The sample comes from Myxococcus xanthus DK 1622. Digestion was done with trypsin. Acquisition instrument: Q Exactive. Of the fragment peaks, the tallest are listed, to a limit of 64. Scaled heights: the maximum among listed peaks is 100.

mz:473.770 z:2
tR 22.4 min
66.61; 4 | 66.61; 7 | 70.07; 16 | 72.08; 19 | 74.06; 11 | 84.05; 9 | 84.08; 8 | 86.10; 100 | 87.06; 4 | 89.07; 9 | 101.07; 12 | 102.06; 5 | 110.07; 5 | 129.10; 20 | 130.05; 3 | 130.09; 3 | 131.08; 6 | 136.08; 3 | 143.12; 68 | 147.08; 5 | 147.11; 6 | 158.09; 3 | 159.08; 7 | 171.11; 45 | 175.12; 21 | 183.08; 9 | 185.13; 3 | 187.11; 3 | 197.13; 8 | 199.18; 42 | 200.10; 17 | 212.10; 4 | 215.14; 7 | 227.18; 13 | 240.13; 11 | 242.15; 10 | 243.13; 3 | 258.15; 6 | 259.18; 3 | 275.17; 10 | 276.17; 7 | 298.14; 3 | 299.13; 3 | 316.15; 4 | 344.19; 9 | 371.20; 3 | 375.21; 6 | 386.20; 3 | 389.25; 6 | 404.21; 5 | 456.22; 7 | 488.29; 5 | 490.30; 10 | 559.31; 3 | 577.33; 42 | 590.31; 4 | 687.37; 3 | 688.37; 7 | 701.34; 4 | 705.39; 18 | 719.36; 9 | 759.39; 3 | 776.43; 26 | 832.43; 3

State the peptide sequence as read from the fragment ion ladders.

Neutral precursor mass: 945.525 Da, from m/z 473.770 at charge 2+.

y ions in order from the C-terminus, measured from water plus a proton (19.018):
y1 175.12: +156.10 = R
y2 276.17: +101.05 = T
y3 389.25: +113.08 = L/I
y4 490.30: +101.05 = T
y5 577.33: +87.03 = S
y6 705.39: +128.06 = Q
y7 776.43: +71.04 = A
Between the last y ion and the whole peptide (MH+): 170.10 = a mass that would fit A + V, or G + L/I

Stepping through the b ions from the N-terminus, beginning from a proton (1.007):
b2 171.11: +170.10 = a mass that would fit A + V, or G + L/I
b3 242.15: +71.04 = A

These singly charged ions give only part of the sequence: {170.10}AQSTLTR. L is written for L/I.

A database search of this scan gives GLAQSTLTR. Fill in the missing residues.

GL accounts for the 170.10 gap (calc. 170.106).
Peptide mass: 945.524 Da (calculated).

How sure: 99%
Peak identities: 74.06 is immonium T, 84.05 is immonium Q-NH3, 86.10 is immonium L/I, 101.07 is immonium Q, 143.12 is a(2), 158.09 is y(1)-NH3, 171.11 is b(2), 175.12 is y(1), 185.13 is internal LA, 197.13 is internal TL-H2O, 200.10 is internal AQ, 215.14 is internal TL, 242.15 is b(3), 276.17 is y(2), 344.19 is y(6)-H2O++, 389.25 is y(3), 490.30 is y(4), 559.31 is y(5)-H2O, 577.33 is y(5), 687.37 is y(6)-H2O, 688.37 is y(6)-NH3, 705.39 is y(6), 759.39 is y(7)-NH3, 776.43 is y(7)